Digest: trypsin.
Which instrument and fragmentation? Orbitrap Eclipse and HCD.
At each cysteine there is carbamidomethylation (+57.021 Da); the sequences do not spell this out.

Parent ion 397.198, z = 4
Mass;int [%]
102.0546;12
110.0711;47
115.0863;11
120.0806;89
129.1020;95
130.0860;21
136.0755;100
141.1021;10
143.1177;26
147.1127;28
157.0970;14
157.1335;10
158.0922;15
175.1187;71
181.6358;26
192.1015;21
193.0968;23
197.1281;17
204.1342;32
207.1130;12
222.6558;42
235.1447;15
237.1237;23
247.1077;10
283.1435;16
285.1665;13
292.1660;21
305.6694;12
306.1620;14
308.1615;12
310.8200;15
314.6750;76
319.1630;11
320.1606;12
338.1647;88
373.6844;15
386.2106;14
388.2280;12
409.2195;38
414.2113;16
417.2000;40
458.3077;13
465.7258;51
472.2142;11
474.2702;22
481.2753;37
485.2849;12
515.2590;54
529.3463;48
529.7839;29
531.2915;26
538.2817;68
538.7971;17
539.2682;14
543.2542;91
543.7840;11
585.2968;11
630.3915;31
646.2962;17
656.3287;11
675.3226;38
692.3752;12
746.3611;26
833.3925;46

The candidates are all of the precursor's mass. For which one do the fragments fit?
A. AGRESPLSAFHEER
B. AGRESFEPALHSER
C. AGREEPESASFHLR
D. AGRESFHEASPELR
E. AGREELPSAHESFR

AGREELPSAHESFR, candidate E.

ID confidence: 99%
Fragment matches:
  102.0546 immonium E
  110.0711 immonium H
  120.0806 immonium F
  158.0922 y1-NH3
  175.1187 y1
  285.1665 b3
  310.8200 y8³⁺
  320.1606 b6-NH3²⁺
  338.1647 y5²⁺
  373.6844 y6²⁺
  409.2195 y3
  414.2113 b4
  417.2000 y7²⁺
  465.7258 y8²⁺
  472.2142 int GREE
  515.2590 a5
  543.2542 b5
  675.3226 y5
  746.3611 y6
  833.3925 y7